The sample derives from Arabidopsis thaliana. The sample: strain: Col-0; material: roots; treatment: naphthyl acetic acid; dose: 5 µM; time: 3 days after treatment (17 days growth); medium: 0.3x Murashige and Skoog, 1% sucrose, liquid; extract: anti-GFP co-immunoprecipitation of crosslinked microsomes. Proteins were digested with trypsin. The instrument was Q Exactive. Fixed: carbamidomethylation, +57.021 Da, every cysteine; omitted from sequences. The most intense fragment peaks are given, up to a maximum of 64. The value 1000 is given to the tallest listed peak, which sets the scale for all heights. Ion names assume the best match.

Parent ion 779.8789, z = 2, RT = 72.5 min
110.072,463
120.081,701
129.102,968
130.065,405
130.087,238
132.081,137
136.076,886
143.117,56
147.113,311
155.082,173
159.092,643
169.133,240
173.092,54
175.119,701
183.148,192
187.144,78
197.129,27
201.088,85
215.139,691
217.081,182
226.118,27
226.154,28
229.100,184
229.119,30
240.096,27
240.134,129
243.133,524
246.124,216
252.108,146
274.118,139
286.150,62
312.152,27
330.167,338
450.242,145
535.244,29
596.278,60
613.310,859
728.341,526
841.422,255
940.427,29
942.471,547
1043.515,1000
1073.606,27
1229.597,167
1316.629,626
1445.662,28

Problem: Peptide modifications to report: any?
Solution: No reportable modification.

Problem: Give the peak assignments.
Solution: {"175.12": "y1 +R", "450.24": "y3 +FQ", "613.31": "y4 +Y", "728.34": "y5 +D", "841.42": "y6 +L", "942.47": "y7 +T", "1043.52": "y8 +T", "1229.60": "y9 +W", "1316.63": "y10 +S", "1445.66": "y11 +E", "243.13": "b2 +IE", "330.17": "b3 +S", "286.15": "y2-NH3", "596.28": "y4-NH3", "312.15": "b3-H2O", "215.14": "a2", "217.08": "int(ES)", "229.12": "int(LD)", "246.12": "int(SW-CO)", "274.12": "int(SW)", "120.08": "imm F", "136.08": "imm Y", "159.09": "imm W"}

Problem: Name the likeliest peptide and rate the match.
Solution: IESWTTLDYFQR
Match probability: 99%